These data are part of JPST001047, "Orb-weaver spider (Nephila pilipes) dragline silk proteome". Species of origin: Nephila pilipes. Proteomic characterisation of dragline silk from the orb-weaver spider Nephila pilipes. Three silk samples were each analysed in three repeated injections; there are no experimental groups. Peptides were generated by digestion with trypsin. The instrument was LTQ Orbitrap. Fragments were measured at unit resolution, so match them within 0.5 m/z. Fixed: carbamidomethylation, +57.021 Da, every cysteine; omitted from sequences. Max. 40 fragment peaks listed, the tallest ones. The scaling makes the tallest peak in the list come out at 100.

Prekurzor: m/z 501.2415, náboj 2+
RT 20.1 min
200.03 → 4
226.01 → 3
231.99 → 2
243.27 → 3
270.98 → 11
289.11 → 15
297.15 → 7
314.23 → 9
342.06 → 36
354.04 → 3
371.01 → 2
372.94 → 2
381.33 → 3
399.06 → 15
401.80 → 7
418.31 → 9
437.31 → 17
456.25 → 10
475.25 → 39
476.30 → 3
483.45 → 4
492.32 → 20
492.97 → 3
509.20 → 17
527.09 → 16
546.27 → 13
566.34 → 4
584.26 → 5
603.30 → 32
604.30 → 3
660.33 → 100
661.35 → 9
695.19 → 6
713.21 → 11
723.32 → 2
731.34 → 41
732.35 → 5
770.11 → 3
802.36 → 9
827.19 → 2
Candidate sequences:
1) GAAAAGGAGEGGR (99%)
Mods: none | Chemical formula: C38H64N16O16 | Monoisotopic mass: 1000.4686 Da | Error: -0.2 ppm | Bond coverage: 10 of 12 | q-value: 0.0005 | Neutral mass: 1000.468 Da
Labelled peaks: y2 = 231.99, y3 = 289.11, y4 = 418.31, y5 = 475.25, y6 = 546.27, y7 = 603.30, y8 = 660.33, y9 = 731.34, y10 = 802.36, y10^2+ = 401.80, y11^2+ = 437.31, b3 = 200.03, b4 = 270.98, b5 = 342.06, b6 = 399.06, b7 = 456.25, b8 = 527.09, b9 = 584.26, b10 = 713.21, b8-H2O = 509.20, b9-H2O = 566.34, b10-H2O = 695.19, a4 = 243.27, a5 = 314.23, parent-H2O^2+ = 492.32, y5 isotope = 476.30, y7 isotope = 604.30, y8 isotope = 661.35, y9 isotope = 732.35